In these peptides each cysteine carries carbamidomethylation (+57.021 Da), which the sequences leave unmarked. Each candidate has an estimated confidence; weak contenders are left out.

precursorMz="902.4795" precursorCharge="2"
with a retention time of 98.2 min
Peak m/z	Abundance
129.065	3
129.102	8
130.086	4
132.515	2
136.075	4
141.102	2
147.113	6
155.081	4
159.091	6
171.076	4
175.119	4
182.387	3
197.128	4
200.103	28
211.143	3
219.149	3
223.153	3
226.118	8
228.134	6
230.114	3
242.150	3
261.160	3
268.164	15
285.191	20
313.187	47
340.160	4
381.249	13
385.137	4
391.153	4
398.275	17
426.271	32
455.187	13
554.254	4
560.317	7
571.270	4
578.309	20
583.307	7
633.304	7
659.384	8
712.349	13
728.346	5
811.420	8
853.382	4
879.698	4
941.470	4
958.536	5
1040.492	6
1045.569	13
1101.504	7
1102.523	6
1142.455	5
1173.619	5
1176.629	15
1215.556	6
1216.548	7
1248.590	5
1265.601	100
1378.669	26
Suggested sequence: GAALILPQNDVESTFTK
Confidence: 99%
Mods: none; Monoisotopic mass: 1802.9414 Da; Backbone bonds with an ion: 10 of 16; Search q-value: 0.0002; Protein match: protein-serine/threonine phosphatase (MEDL_69111, A0A8S3VR28); Location: 71-87; Taxon: Mytilus edulis; Measured neutral mass: 1802.944 Da; Order not fixed by the main ion series: G1-A2, P7-Q8, N9-D10, S13-T16
Fragment ions:
- 129.065: b2+
- 129.102: y1-H2O+
- 130.086: y1-NH3+
- 147.113: y1+
- 200.103: b3+
- 211.143: internal-LP
- 226.118: internal-PQ
- 285.191: a4+
- 313.187: b4+
- 340.160: internal-PQN
- 398.275: a5+
- 426.271: b5+
- 455.187: internal-PQND
- 554.254: internal-PQNDV
- 583.307: y5+
- 633.304: y11++
- 712.349: y6+
- 811.420: y7+
- 1040.492: y9+
- 1265.601: y11+

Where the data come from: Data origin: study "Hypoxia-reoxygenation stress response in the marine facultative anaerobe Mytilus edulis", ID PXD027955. The sample was taken from Mytilus edulis. The sample: material: digestive gland mitochondria; extract: phosphoprotein enrichment; treatment: hypoxia-reoxygenation (10 min anoxia, 15 min reoxygenation). Enzyme used for proteolysis: trypsin. The mass spectrometer used for acquisition was Q Exactive.